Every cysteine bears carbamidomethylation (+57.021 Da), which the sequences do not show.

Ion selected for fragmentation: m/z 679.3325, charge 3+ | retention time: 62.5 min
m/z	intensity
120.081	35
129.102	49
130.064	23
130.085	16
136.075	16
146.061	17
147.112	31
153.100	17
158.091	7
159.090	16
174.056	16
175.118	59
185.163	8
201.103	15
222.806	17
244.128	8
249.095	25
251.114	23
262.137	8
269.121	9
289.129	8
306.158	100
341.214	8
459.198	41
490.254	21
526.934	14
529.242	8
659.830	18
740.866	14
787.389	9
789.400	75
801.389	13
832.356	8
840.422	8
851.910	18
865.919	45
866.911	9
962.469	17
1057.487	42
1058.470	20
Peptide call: [+42.0106]-MERPPGLRPGAGGPWEMR - very likely, 90%
Molecular formula: C88H138N28O24S2
Calculated mass: 2034.9880 Da
Error: -6.1 ppm
Bonds covered: 9 of 17
Protein: Inhibitor of nuclear factor kappa-B kinase subunit alpha (Chuk, Q60680)
Position in protein: 1-18
Taxon: Mus musculus
Neutral mass: 2034.976 Da
Order not fixed by the main ion series: E2-R3, P5-R8, P9-A11, P14-W15
Fragment annotation: 146.06 (a1) | 158.09 (y1-NH3) | 159.09 (imm(W)) | 174.06 (b1) | 175.12 (y1) | 289.13 (y2-NH3) | 306.16 (y2) | 459.20 (b3) | 490.25 (b8++) | 529.24 (y10++) | 659.83 (b13++) | 740.87 (y14++) | 789.40 (y15++) | 801.39 (b15++) | 832.36 (y7) | 865.92 (b16++) | 962.47 (b8-NH3) | 1057.49 (y10)

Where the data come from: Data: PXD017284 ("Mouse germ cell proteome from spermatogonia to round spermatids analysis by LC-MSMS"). The sample derives from Mus musculus. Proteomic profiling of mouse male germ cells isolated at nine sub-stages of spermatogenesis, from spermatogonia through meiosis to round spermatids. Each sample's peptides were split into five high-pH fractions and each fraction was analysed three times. Sample conditions: material: male germ cells; fraction: fraction 5. Peptides were produced with trypsin as the protease. MS instrument: Q Exactive HF | fragmentation: HCD.